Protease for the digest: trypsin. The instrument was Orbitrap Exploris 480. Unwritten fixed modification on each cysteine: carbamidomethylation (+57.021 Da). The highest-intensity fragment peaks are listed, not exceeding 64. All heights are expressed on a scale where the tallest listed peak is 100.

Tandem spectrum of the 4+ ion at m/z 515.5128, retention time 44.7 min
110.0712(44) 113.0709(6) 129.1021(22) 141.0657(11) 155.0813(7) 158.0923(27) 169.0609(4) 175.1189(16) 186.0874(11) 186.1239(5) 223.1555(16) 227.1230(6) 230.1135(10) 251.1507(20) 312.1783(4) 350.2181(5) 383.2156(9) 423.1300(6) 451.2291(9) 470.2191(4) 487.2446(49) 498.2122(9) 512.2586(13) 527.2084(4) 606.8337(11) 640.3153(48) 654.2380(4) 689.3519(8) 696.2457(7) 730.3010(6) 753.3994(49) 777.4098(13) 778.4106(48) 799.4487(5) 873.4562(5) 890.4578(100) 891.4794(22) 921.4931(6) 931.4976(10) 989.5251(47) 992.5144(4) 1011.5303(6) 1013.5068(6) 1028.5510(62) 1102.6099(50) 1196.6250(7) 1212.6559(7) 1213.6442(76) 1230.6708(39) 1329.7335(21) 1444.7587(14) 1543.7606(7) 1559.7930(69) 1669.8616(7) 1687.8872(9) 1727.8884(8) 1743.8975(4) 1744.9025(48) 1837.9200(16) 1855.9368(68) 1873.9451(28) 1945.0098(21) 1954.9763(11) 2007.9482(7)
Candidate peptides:
* NAEGKDDVQLVHIQEAHR, probability 99%
Mods: none
Chemical formula: C86H139N29O30
Calculated monoisotopic mass: 2058.0243 Da
Precursor error: -1.1 ppm
Intensity explained: 68%
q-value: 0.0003
Peak identities: 175.1189: y1; 312.1783: y2; 383.2156: y3; 512.2586: y4; 640.3153: y5; 753.3994: y6; 890.4578: y7; 989.5251: y8; 1102.6099: y9; 1230.6708: y10; 1329.7335: y11; 1444.7587: y12; 1559.7930: y13; 1687.8872: y14; 1744.9025: y15; 1873.9451: y16; 186.0874: b2; 730.3010: b7; 1212.6559: y10-H2O; 1213.6442: y10-NH3; 606.8337: y10-H2O^2+; 1669.8616: y14-H2O; 1727.8884: y15-NH3; 1855.9368: y16-H2O; 169.0609: b2-NH3; 158.0923: a2; 186.1239: int. GK; 223.1555: int. HI-CO; 251.1507: int. HI; 350.2181: int. LVH; 110.0712: imm H